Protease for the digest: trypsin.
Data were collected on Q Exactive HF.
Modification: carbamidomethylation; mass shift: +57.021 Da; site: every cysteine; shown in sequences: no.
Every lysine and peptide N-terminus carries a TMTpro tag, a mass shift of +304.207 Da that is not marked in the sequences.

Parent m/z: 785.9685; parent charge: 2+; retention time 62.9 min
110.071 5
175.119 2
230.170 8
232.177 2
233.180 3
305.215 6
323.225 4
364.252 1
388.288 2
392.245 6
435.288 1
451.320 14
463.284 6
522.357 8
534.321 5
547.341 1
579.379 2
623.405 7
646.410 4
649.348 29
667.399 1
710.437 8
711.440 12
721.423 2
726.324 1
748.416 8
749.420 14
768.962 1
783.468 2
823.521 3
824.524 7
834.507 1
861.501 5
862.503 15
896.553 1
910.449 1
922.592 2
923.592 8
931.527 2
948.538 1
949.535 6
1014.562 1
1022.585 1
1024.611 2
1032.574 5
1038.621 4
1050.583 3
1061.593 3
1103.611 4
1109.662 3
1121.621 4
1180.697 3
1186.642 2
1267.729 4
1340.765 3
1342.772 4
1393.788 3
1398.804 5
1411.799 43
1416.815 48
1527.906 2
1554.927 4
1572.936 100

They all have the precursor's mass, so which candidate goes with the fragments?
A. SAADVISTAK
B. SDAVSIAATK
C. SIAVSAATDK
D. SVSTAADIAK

(A)
b and y ions that find a matching peak: 13 for A, 4 for B, 3 for C and 3 for D.

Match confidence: 99%
Matched peaks: 305.22: tag ion, 364.25: a1, 392.25: b1, 435.29: a2, 451.32: y1, 463.28: b2, 522.36: y2, 534.32: b3, 623.41: y3, 649.35: b4, 710.44: y4, 748.42: b5, 823.52: y5, 861.50: b6, 922.59: y6, 948.54: b7